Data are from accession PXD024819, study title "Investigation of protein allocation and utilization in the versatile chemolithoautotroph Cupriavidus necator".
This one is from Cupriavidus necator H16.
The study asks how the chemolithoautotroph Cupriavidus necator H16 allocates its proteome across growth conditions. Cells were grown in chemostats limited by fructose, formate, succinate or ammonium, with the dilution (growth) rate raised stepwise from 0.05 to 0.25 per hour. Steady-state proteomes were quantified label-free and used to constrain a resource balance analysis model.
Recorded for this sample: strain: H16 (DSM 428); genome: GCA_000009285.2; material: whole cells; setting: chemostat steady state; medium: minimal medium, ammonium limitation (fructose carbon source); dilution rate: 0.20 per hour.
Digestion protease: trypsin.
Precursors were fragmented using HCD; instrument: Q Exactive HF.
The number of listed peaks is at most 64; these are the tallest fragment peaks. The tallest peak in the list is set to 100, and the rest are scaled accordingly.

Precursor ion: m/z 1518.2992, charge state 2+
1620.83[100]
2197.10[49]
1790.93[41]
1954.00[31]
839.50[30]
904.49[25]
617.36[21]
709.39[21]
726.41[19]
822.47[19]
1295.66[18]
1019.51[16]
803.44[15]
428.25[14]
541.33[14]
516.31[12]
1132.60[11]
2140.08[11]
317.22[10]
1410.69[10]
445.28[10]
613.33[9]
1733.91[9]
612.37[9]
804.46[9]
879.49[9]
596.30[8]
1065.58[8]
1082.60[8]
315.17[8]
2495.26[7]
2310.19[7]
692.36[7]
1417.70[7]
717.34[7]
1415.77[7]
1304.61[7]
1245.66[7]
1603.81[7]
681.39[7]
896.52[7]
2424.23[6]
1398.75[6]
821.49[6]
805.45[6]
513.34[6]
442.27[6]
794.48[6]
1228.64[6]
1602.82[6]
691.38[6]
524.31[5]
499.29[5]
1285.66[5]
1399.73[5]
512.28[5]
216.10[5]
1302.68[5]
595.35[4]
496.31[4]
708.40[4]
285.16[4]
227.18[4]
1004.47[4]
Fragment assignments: 1620.83 y14; 2197.10 y19; 1790.93 y16; 1954.00 y17; 839.50 b8; 904.49 y8; 617.36 y6; 709.39 b7-NH3; 726.41 b7; 822.47 b8-NH3; 1295.66 y11; 1019.51 y9; 803.44 y7; 428.25 y4-NH3; 541.33 b5; 516.31 y5; 1132.60 y10; 2140.08 y18; 317.22 y3; 1410.69 y12; 445.28 y4; 1733.91 y15; 612.37 b6; 879.49 b9-NH3; 1065.58 b10-NH3; 1082.60 b10; 315.17 internal-TNV; 2495.26 y22; 2310.19 y20; 717.34 internal-PLDYLD; 1415.77 b13; 1245.66 b11; 1603.81 y14-NH3; 896.52 b9; 2424.23 y21; 1398.75 b13-NH3; 821.49 b8-H2O; 513.34 a5; 442.27 b4; 1228.64 b11-NH3; 1602.82 y14-H2O; 524.31 b5-NH3; 499.29 y5-NH3; 1285.66 b12-NH3; 216.10 internal-TN; 1302.68 b12; 595.35 b6-NH3; 708.40 b7-H2O; 285.16 internal-NVA; 227.18 b2
Suggested sequence: LLTNVANIGWYGLPLDYLDTWTAQIGK
Certainty: confident, 99%
Explained intensity: 88%
Bond coverage: 21 of 26
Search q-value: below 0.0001
Protein match: Insulinase family protein (H16_A0365, Q0KEQ5)
Species: Cupriavidus necator
Precursor neutral mass: 3034.584 Da